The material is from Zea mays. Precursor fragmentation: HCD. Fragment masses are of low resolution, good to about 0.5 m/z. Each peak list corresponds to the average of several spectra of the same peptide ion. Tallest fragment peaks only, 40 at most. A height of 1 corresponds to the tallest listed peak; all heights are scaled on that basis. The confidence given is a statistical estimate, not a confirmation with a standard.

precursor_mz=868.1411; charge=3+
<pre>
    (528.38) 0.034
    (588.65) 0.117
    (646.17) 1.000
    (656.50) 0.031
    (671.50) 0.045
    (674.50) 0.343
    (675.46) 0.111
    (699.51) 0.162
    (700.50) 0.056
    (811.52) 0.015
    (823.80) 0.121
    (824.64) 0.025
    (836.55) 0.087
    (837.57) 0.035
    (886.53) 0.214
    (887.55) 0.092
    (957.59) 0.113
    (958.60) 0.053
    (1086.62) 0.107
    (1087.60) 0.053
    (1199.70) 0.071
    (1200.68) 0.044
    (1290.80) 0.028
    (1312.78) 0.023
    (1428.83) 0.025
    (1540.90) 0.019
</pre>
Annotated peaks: 674.50: y(6); 886.53: y(8) +PD; 957.59: y(9) +A; 1086.62: y(10) +E; 1199.70: y(11) +L; 1312.78: y(12) +L; 1540.90: y(14) +LD; 699.51: b(6); 836.55: b(7) +H; 588.65: b(10)++ +LLL; 1290.80: b(11) +D; 646.17: b(11)++; 823.80: b(14)++ +LLE; 656.50: y(6)-H2O; 671.50: a(6); 675.46: y(6) 13C; 700.50: b(6) 13C; 837.57: b(7) 13C; 887.55: y(8) 13C; 958.60: y(9) 13C; 1087.60: y(10) 13C; 1200.68: y(11) 13C
Best candidate: RAQETIHLLLDLLEAPDPSTLEK
Estimated probability: 90%
Monoisotopic mass: 2601.4014 Da
Matched intensity: 97%
Backbone bonds with an ion: 10 of 22
Protein match: Sucrose synthase 2 (SUS1, P49036)
Protein's organism: Zea mays